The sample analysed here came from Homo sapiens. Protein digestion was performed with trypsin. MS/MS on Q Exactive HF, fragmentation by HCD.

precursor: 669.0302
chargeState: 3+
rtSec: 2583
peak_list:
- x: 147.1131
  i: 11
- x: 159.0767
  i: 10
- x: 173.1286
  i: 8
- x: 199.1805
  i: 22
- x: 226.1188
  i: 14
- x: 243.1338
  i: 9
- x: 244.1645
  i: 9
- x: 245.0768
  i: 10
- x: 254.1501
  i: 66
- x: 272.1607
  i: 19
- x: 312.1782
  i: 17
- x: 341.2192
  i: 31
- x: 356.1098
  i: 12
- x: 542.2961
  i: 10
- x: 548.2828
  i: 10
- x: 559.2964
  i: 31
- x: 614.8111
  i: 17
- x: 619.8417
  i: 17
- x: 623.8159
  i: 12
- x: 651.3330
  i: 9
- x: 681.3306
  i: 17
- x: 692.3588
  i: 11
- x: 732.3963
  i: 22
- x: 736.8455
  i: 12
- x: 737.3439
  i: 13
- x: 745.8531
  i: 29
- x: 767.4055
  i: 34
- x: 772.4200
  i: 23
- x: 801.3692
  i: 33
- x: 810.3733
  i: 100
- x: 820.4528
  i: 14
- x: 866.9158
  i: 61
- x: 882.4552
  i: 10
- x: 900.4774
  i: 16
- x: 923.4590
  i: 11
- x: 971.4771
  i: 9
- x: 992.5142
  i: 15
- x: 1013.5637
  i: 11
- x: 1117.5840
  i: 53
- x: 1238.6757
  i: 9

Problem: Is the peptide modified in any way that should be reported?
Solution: None to report.

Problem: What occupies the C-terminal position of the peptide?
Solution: K, lysine.

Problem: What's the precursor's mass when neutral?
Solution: 2004.069 Da, where the mass equals 3 times (m/z − 1.00728).

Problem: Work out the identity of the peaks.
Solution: 147.1131: y1 | 244.1645: y2 | 341.2192: y3 | 772.4200: y7 | 900.4774: y8 | 1013.5637: y9 | 1238.6757: y11 | 619.8417: y11(2+) | 732.3963: y14(2+) | 882.4552: y17(2+) | 542.2961: b5 | 767.4055: b8 | 992.5142: b10 | 226.1188: internal-PGA

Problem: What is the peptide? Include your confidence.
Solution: LKGQDPGAPQLQSESKPPK
How sure: 0.99
Other candidates: none close

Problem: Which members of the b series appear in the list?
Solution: b5, b8 and b10.

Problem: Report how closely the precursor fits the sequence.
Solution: The mass error is +2.4 ppm, as the calculated m/z is 669.0286.

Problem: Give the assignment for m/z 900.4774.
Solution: The peak at m/z 900.4774 is assigned to y8, which represents the last 8 residues (QSESKPPK), charge 1+.

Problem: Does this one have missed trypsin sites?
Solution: Missed cleavage count: 1; located after K2.